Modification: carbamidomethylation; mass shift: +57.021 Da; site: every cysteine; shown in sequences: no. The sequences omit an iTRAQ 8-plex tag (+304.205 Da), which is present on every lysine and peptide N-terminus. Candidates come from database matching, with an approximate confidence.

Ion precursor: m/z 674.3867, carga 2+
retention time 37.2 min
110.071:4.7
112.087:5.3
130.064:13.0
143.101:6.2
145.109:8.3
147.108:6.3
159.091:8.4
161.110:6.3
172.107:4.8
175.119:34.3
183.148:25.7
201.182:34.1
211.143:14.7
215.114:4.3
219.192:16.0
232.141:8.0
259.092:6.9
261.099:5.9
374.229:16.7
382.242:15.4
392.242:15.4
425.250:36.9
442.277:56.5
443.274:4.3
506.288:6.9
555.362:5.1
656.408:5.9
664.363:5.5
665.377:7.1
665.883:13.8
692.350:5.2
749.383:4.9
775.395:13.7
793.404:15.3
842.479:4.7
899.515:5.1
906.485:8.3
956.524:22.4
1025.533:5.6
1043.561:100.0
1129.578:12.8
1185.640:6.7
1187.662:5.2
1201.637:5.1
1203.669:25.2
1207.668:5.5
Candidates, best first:
1. SGGWTIPIGR 0.99
Mods: only the fixed ones
Molecular formula: C54[13C]7H98N17[15N]O16
Calculated mass: 1346.7613 Da
Intensity explained: 49%
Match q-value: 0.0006
Precursor neutral mass: 1346.759 Da
Ion assignments: 175.12 -> y(1); 232.14 -> y(2); 442.28 -> y(4); 555.36 -> y(5); 656.41 -> y(6); 842.48 -> y(7); 899.52 -> y(8); 956.52 -> y(9); 392.24 -> b(1); 506.29 -> b(3); 793.40 -> b(5); 906.49 -> b(6); 215.11 -> y(2)-NH3; 425.25 -> y(4)-NH3; 775.40 -> b(5)-H2O; 665.38 -> prec-H2O++; 665.88 -> prec-NH3++; 183.15 -> int. IP-CO; 211.14 -> int. IP; 112.09 -> immonium R-NH3; 159.09 -> immonium W

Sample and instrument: The protein sample was treated with trypsin for digestion. Data acquired on Q Exactive.